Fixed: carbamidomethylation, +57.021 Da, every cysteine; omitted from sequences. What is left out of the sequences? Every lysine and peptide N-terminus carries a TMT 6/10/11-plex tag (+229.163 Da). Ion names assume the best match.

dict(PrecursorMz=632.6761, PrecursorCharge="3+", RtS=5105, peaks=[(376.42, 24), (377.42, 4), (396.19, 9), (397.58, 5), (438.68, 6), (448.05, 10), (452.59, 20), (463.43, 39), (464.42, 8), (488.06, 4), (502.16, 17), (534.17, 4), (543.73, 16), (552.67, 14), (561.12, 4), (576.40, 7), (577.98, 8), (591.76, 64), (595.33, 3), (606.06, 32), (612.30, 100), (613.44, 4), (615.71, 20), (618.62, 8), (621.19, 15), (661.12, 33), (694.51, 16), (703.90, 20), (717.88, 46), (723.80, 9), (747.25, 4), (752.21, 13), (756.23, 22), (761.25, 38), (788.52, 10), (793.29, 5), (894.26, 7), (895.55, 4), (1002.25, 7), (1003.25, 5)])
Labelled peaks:
y1: 376.42
y2: 463.43
y3: 576.40
y5^2: 397.58
y6^2: 448.05
y9^2: 618.62
b4^2: 396.19
b5^2: 452.59
b6^2: 502.16
b7^2: 552.67
b9^2: 661.12
b11^2: 761.25
b11-H2O^2: 752.21
y1 13C: 377.42
y2 13C: 464.42
Potential peptides: {"HFM[+15.9949]ELVTCGLSK": "99%"}
Molecular formula: C78[13C]8H140N18[15N]2O23S2
Calculated mass: 1895.0051 Da
Precursor error: +0.7 ppm
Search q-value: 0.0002
Source protein: Small ribosomal subunit protein mS31 (MRPS31, Q92665)
Position in protein: 349-360
Observed mass: 1895.006 Da

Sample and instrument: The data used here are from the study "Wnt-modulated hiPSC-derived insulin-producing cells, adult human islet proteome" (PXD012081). This sample is of Homo sapiens origin. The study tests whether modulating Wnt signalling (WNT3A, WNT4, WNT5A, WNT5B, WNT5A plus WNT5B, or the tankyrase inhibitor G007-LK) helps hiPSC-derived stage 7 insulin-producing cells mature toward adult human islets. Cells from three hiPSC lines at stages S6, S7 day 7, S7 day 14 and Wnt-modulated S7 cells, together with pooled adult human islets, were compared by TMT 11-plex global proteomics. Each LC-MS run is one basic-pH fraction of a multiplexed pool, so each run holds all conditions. Sample details: run type: fraction series; material: hiPSC-derived pancreatic endocrine cells and adult pancreatic islets (mixed in TMT pool); extract: basic pH reversed-phase peptide fraction. Protease used: trypsin. Spectra from Orbitrap Fusion, fragmentation method CID. The fragment scans are low resolution (about ±0.5 m/z).